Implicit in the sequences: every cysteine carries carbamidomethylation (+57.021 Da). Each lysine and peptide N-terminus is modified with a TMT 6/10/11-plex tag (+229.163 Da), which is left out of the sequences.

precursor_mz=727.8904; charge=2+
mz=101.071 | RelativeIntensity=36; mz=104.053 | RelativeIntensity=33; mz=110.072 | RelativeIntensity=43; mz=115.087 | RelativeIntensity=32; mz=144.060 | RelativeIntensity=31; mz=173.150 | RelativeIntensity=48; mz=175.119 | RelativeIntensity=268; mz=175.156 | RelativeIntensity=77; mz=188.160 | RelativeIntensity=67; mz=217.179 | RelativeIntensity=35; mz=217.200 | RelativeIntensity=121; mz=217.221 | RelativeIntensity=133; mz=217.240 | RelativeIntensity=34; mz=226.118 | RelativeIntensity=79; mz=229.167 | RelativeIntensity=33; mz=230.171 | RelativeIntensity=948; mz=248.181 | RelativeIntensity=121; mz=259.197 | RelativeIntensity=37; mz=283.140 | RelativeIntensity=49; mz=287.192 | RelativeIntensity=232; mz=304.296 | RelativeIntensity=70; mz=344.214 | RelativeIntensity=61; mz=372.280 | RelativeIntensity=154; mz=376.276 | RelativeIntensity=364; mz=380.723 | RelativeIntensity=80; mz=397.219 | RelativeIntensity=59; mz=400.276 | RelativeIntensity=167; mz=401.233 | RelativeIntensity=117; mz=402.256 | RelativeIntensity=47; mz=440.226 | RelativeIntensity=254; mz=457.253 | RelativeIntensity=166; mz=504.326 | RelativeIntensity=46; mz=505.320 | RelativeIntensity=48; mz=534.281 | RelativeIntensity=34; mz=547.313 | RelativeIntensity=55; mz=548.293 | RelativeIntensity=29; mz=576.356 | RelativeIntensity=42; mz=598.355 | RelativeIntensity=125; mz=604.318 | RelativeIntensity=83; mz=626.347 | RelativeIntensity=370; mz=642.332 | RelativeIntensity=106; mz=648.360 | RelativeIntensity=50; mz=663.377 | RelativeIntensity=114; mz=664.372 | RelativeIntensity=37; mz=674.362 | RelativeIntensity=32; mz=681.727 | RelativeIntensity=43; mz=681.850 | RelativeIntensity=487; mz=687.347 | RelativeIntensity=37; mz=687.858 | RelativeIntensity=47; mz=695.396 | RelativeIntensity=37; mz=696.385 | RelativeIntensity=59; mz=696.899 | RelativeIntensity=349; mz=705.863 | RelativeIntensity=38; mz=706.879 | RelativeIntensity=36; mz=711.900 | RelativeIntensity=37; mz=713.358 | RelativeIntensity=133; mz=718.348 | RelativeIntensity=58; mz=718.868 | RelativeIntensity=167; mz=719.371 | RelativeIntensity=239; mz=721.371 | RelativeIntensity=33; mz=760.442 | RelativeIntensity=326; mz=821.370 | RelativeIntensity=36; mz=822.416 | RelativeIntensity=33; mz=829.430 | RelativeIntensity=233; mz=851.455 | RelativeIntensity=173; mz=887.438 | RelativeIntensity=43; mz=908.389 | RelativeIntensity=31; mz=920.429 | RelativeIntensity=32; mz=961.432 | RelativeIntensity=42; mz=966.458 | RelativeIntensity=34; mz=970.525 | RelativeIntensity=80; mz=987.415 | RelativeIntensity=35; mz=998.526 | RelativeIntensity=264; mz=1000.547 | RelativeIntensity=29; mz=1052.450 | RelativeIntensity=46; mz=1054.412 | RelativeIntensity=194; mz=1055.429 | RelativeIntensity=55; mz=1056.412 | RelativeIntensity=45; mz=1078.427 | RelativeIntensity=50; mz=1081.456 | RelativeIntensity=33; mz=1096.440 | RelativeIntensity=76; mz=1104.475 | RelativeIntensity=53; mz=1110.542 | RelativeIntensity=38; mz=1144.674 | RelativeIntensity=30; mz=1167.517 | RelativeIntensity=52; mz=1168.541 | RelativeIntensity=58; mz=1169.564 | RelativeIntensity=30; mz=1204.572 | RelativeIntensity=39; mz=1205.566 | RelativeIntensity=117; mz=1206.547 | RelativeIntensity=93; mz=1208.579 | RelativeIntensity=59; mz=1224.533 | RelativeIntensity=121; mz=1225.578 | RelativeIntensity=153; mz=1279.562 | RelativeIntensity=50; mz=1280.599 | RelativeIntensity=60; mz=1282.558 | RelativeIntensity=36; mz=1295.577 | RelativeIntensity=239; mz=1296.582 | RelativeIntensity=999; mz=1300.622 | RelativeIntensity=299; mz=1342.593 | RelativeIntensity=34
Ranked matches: {"GGGPQPQFPGQR": "firm"}
Modifications: only the fixed ones; Molecular formula: C61[13C]4H100N19[15N]O18; Theoretical neutral mass: 1453.7629 Da; Error: +2.3 ppm; Explained intensity: 33%; Cleavages seen: 7 of 11; Source protein: Death-inducer obliterator 1 (Dido1, A0A8I5ZXE0); Location: 1758-1769; Observed mass: 1453.766 Da
Peak assignments:
imm(Q)	101.071
y1	175.119
tag ion	230.171
a1	259.197
internal-GPQ	283.140
b1	287.192
b2	344.214
b3	401.233
y4-NH3	440.226
y4	457.253
a5	598.355
y5	604.318
b5	626.347
precursor-NH3 2+	719.371
y7	829.430
b7	851.455
a8	970.525
b8	998.526

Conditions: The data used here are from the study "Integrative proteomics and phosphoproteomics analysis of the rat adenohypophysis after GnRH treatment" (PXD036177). Derived from Rattus norvegicus. Digest: trypsin. Spectra were acquired by HCD fragmentation; the instrument was Q Exactive HF.